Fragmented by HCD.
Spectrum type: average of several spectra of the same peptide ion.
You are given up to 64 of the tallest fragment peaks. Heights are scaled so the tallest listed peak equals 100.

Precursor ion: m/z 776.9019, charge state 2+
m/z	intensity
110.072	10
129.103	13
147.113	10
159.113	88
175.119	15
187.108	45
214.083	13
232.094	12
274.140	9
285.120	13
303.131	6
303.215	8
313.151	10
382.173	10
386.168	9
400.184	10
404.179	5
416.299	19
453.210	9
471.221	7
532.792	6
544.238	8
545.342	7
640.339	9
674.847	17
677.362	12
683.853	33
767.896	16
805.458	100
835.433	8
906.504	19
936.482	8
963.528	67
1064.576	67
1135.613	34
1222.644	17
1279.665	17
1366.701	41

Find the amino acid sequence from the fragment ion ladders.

The precursor at m/z 776.9019 with charge 2+ has a neutral mass of 1551.789 Da.

y ions, from the C-terminus, starting at water plus a proton (19.018):
y1 147.113: +128.095 = K
y2 303.215: +156.102 = R
y3 416.299: +113.084 = L/I
y4 545.342: +129.043 = E
y6 805.458: +260.116 = perhaps L/I + M(+15.99), or P + Y (order unknown)
y7 906.504: +101.046 = T
y8 963.528: +57.024 = G
y9 1064.576: +101.048 = T
y10 1135.613: +71.037 = A
y11 1222.644: +87.031 = S
y12 1279.665: +57.021 = G
y13 1366.701: +87.036 = S
Spacing between the final y ion and MH+: 186.10 = perhaps W, or S + V (order unknown)

Take a proton (1.007) as the start and read the b series from the N-terminus:
b2 187.108: +186.101 = perhaps S + V (order unknown)
b3 274.140: +87.032 = S

The steps fix [186.101 Da]SGSATGT[260.116 Da]ELRK, where a mass stands for residues that they leave open. I and L are not distinguished.

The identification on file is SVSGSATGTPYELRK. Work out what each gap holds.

Gap 186.101 -> SV (186.100)
Gap 260.116 -> PY (260.116)
Peptide mass: 1551.789 Da (calculated).

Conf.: very strong
Fragment ions: 147.113 -> y1, 303.215 -> y2, 416.299 -> y3, 545.342 -> y4, 805.458 -> y6, 906.504 -> y7, 963.528 -> y8, 1064.576 -> y9, 532.792 -> y9(2+), 1135.613 -> y10, 1222.644 -> y11, 1279.665 -> y12, 640.339 -> y12(2+), 1366.701 -> y13, 683.853 -> y13(2+), 187.108 -> b2, 274.140 -> b3, 129.103 -> y1-18, 674.847 -> y13-18(2+), 313.151 -> b4-18, 400.184 -> b5-18, 471.221 -> b6-18, 159.113 -> a2, 767.896 -> prec-18(2+), 214.083 -> int. SGS-18, 232.094 -> int. SGS, 303.131 -> int. SGSA